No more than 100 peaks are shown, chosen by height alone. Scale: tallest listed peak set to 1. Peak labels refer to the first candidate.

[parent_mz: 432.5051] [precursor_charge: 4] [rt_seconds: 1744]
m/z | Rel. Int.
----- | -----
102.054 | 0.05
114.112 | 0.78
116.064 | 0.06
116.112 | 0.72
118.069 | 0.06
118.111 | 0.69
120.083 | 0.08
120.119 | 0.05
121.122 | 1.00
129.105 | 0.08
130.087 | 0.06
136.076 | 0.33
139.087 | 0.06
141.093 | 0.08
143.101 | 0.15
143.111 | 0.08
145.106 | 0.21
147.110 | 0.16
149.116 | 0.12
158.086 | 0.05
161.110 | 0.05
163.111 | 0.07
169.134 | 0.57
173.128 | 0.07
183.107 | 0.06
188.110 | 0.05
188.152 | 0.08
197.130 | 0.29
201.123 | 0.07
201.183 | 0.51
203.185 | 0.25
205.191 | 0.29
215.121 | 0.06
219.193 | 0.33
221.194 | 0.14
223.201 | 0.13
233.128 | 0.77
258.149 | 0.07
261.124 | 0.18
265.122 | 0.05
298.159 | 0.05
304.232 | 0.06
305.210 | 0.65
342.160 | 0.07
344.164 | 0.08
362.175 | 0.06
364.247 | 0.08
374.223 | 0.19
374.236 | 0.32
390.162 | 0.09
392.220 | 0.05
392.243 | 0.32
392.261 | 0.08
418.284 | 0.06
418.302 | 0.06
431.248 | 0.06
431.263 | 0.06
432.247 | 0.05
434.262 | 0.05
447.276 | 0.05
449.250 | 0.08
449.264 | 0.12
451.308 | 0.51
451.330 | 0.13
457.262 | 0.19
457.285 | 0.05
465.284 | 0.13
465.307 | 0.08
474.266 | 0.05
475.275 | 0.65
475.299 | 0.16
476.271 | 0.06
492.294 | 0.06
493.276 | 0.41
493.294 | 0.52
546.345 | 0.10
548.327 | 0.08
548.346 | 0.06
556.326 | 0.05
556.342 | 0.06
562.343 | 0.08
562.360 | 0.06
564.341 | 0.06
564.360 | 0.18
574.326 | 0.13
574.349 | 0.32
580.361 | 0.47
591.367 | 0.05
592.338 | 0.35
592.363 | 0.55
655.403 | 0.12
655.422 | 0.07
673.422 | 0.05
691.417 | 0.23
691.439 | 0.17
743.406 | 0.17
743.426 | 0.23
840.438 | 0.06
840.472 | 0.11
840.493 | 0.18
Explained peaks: [(580.361, "y2+"), (743.426, "y3+"), (840.472, "y4+"), (392.243, "b1+"), (493.294, "b2+"), (592.363, "b3+"), (691.439, "b4+"), (562.343, "y2-H2O+"), (475.275, "b2-H2O+"), (574.349, "b3-H2O+"), (673.422, "b4-H2O+"), (364.247, "a1+"), (564.360, "a3+"), (102.054, "imm E"), (136.076, "imm Y"), (114.112, "reporter ion"), (116.112, "reporter ion"), (118.111, "reporter ion"), (120.119, "reporter ion"), (121.122, "reporter ion")]
Top hit: [iTRAQ8plex]-STVVPVPYEK[iTRAQ8plex]
Conf.: 0.99
Theoretical neutral mass: 1726.0126 Da; Precursor mass error: -12.3 ppm; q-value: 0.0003; From protein: General transcription factor IIi (GTF2I, A0ABI7YDT9); Residues: 131-140; Organism: Felis catus; Precursor neutral mass: 1725.991 Da; Residues whose order the peaks leave open: P5-V6, E9-K10

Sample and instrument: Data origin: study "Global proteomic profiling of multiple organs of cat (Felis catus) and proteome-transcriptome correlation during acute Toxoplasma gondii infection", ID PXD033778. Species of origin: Felis catus. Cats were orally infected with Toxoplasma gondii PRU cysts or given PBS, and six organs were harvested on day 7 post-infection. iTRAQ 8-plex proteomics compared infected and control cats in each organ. Sample details: time: 7 days post-infection. The peptides come from proteins digested with trypsin. Data were collected on TripleTOF 5600.